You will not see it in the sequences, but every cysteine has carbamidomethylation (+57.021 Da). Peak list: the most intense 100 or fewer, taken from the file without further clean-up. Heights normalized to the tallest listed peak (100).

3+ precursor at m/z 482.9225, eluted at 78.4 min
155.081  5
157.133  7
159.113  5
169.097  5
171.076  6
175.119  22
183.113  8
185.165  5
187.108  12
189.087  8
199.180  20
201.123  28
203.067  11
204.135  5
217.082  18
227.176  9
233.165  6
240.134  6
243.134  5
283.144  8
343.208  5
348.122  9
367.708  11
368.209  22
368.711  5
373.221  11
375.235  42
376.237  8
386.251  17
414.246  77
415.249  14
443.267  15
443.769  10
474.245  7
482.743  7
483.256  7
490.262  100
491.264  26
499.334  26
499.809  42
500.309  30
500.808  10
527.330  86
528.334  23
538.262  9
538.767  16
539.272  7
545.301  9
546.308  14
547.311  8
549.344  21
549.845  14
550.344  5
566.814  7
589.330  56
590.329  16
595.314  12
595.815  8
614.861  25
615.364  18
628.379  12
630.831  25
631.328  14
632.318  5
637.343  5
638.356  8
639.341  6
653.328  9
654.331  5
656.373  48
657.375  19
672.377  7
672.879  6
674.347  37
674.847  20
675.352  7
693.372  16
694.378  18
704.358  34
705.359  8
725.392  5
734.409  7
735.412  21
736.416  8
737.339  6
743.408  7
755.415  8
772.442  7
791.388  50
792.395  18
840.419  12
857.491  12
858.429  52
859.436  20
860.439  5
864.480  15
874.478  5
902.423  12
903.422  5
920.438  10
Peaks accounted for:
175.12,y1 +R
375.24,y3 +SL
490.26,y4 +D
589.33,y5 +V
704.36,y6 +D
791.39,y7 +S
920.44,y8 +E
343.21,b3 +RVS
414.25,b4 +A
527.33,b5 +L
656.37,b6 +E
743.41,b7 +S
858.43,b8 +D
902.42,y8-H2O
638.36,b6-H2O
639.34,b6-NH3
725.39,b7-H2O
840.42,b8-H2O
386.25,a4
499.33,a5
628.38,a6
159.11,VS-CO internal
169.10,VS-H2O internal
183.11,SL-H2O internal
187.11,VS internal
189.09,ES-CO internal
201.12,SL internal
203.07,SD internal
217.08,ES internal
243.13,LE internal
376.24,y3 M+1
415.25,b4 M+1
491.26,y4 M+1
528.33,b5 M+1
590.33,y5 M+1
657.38,b6 M+1
705.36,y6 M+1
792.40,y7 M+1
859.44,b8 M+1
860.44,b8 M+2
903.42,y8-H2O M+1
Putative IDs:
- RVSALESDVDSLR (99%)
Elemental formula: C59H103N19O23; Theoretical neutral mass: 1445.7474 Da; Precursor mass error: -1.2 ppm; Backbone bonds with an ion: 9 of 12; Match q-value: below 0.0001; Source protein: Peptidoglycan associated lipoprotein (pal, O67903); Residues: 67-79; Organism: Aquifex aeolicus

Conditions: Taxonomy: Aquifex aeolicus. Proteins were cut into peptides with trypsin. Spectra were recorded on Q Exactive using HCD fragmentation.